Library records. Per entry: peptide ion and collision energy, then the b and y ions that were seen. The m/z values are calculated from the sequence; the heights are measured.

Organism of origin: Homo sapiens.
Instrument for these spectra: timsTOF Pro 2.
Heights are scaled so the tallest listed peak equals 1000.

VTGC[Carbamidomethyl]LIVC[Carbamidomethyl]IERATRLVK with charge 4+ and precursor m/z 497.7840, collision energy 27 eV
418.175 = 627 "b4"; 623.358 = 1000 "y10²⁺"; 672.893 = 903 "y11²⁺"; 729.435 = 772 "y12²⁺"; 785.977 = 689 "y13²⁺"; 843.552 = 607 "y7";
865.992 = 903 "y14²⁺"

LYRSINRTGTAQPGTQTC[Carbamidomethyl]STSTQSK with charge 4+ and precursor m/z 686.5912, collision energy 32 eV
362.203 = 978 "y3"; 550.283 = 543 "y5"; 617.339 = 790 "b11²⁺"; 651.331 = 652 "y6"; 681.368 = 833 "b12²⁺"; 691.814 = 833 "y13²⁺";
738.363 = 420 "y7"; 808.929 = 681 "b15²⁺"; 898.393 = 1000 "y8"; 923.482 = 804 "b17²⁺"; 999.441 = 587 "y9"

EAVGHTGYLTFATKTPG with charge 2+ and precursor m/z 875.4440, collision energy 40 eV
274.140 = 757 "y3"; 402.235 = 748 "y4"; 494.236 = 1000 "b5"; 503.282 = 785 "y5"; 595.283 = 888 "b6"; 652.305 = 869 "b7";
928.452 = 673 "b9"; 1247.605 = 299 "b12"; 1348.653 = 383 "b13"

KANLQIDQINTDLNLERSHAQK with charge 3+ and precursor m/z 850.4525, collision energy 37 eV
275.171 = 743 "y2"; 314.182 = 394 "b3"; 427.266 = 360 "b4"; 428.225 = 423 "y7²⁺"; 555.325 = 560 "b5"; 598.331 = 531 "y10²⁺";
655.844 = 434 "y11²⁺"; 668.409 = 389 "b6"; 706.368 = 371 "y12²⁺"; 726.401 = 668 "y6"; 791.415 = 663 "b14²⁺"; 855.443 = 309 "y7";
883.961 = 451 "y15²⁺"; 911.495 = 160 "b8"; 912.479 = 543 "b16²⁺"; 941.474 = 469 "y16²⁺"; 990.529 = 668 "b17²⁺"; 998.016 = 486 "y17²⁺";
1024.579 = 360 "b9"; 1082.570 = 189 "y9"; 1118.588 = 657 "y19²⁺"; 1138.093 = 1000 "b20²⁺"; 1138.621 = 703 "b10"; 1175.609 = 600 "y20²⁺";
1211.128 = 383 "y21²⁺"; 1354.696 = 371 "b12"

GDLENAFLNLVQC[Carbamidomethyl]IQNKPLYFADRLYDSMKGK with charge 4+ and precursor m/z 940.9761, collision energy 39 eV
286.140 = 1000 "b3"; 415.182 = 372 "b4"; 529.225 = 595 "b5"; 550.302 = 628 "y5"; 600.262 = 635 "b6"; 747.331 = 662 "b7";
860.415 = 432 "b8"; 941.476 = 898 "y8"; 974.458 = 527 "b9"; 1087.542 = 412 "b10"; 1087.557 = 182 "y18²⁺"; 1314.669 = 453 "b12";
1649.814 = 61 "b28²⁺"

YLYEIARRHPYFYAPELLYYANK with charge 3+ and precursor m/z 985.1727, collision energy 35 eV
495.256 = 861 "y4"; 601.825 = 1000 "b9²⁺"; 658.320 = 617 "y5"; 1110.583 = 548 "y9"; 1202.643 = 78 "b9"; 1230.131 = 722 "b19²⁺";
1311.663 = 678 "b20²⁺"; 1347.181 = 644 "b21²⁺"

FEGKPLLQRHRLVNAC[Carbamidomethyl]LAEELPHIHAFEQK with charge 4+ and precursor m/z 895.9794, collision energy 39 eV
275.171 = 592 "y2"; 505.264 = 1000 "y8²⁺"; 553.791 = 784 "y9²⁺"; 610.333 = 872 "y10²⁺"; 622.320 = 824 "y5"; 759.378 = 624 "y6";
1106.574 = 232 "y9"; 1181.626 = 472 "b20²⁺"; 1219.658 = 840 "y10"; 1238.168 = 688 "b21²⁺"

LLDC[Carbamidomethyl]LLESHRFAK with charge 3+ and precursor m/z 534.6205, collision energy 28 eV
227.175 = 82 "b2"; 261.163 = 105 "y4²⁺"; 342.202 = 192 "b3"; 373.209 = 147 "y6²⁺"; 494.272 = 78 "y8²⁺"; 502.233 = 23 "b4";
521.319 = 51 "y4"; 550.814 = 175 "y9²⁺"; 615.317 = 11 "b5"; 630.830 = 167 "y10²⁺"; 658.378 = 48 "y5"; 688.343 = 1000 "y11²⁺";
728.401 = 88 "b6"; 744.885 = 128 "y12²⁺"; 745.410 = 106 "y6"; 857.444 = 94 "b7"; 874.453 = 91 "y7"; 987.537 = 90 "y8";
1100.621 = 31 "y9"; 1260.652 = 66 "y10"

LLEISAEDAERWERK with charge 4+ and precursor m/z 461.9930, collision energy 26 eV
387.722 = 708 "y5²⁺"; 452.243 = 639 "y6²⁺"; 487.762 = 1000 "y7²⁺"; 545.275 = 833 "y8²⁺"; 556.334 = 778 "b5"; 609.797 = 792 "y9²⁺";
618.336 = 424 "y4"; 645.315 = 944 "y10²⁺"; 688.831 = 708 "y11²⁺"; 745.373 = 604 "y12²⁺"

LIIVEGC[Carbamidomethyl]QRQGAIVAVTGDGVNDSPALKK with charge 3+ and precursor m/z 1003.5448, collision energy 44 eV
340.259 = 549 "b3"; 439.328 = 396 "b4"; 514.790 = 671 "y10²⁺"; 556.382 = 469 "y5"; 568.370 = 695 "b5"; 627.835 = 616 "b11²⁺";
643.414 = 512 "y6"; 663.353 = 799 "b12²⁺"; 700.873 = 1000 "y14²⁺"; 719.895 = 799 "b13²⁺"; 769.430 = 762 "b14²⁺"; 804.948 = 683 "b15²⁺";
854.482 = 512 "b16²⁺"; 872.484 = 640 "y8"; 906.497 = 378 "y19²⁺"; 1028.573 = 213 "y10"; 1069.582 = 281 "b9"; 1183.610 = 512 "b23²⁺";
1200.622 = 482 "y12"; 1221.132 = 598 "y24²⁺"; 1285.653 = 55 "y25²⁺"; 1301.670 = 55 "y13"; 1325.699 = 542 "b12"; 1438.783 = 219 "b13"

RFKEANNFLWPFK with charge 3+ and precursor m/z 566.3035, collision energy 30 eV
294.181 = 348 "y2"; 304.177 = 185 "b2"; 316.679 = 152 "b5²⁺"; 373.701 = 174 "b6²⁺"; 391.234 = 1000 "y3"; 419.237 = 124 "y6²⁺";
430.722 = 158 "b7²⁺"; 432.272 = 80 "b3"; 504.257 = 163 "b8²⁺"; 560.799 = 251 "b9²⁺"; 561.314 = 302 "b4"; 568.798 = 135 "y9²⁺";
577.313 = 367 "y4"; 632.352 = 137 "b5"; 653.838 = 302 "b10²⁺"; 690.397 = 429 "y5"; 697.367 = 103 "y11²⁺"; 702.365 = 113 "b11²⁺";
746.394 = 152 "b6"; 770.901 = 147 "y12²⁺"; 775.899 = 109 "b12²⁺"; 837.466 = 305 "y6"; 860.437 = 63 "b7"; 951.509 = 143 "y7";
1007.506 = 105 "b8"; 1065.552 = 120 "y8"; 1120.590 = 138 "b9"; 1136.589 = 27 "y9"; 1265.631 = 75 "y10"; 1306.669 = 64 "b10"

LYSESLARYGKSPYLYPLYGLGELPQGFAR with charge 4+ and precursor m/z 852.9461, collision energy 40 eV
338.182 = 472 "y6²⁺"; 393.224 = 323 "y3"; 450.246 = 345 "y4"; 544.298 = 489 "y10²⁺"; 578.305 = 426 "y5"; 654.341 = 332 "y12²⁺";
675.357 = 1000 "y6"; 759.409 = 608 "y14²⁺"; 788.441 = 298 "y7"; 808.409 = 132 "b14²⁺"; 917.484 = 94 "y8"; 920.484 = 421 "b8";
974.505 = 260 "y9"; 995.009 = 375 "b17²⁺"; 1027.541 = 306 "y18²⁺"; 1051.552 = 417 "b18²⁺"; 1087.589 = 111 "y10"; 1133.083 = 455 "b19²⁺";
1144.611 = 438 "y11"; 1161.594 = 379 "b20²⁺"; 1163.615 = 455 "y21²⁺"; 1218.136 = 400 "b21²⁺"; 1307.674 = 136 "y12"; 1311.168 = 566 "b23²⁺";
1367.710 = 306 "b24²⁺"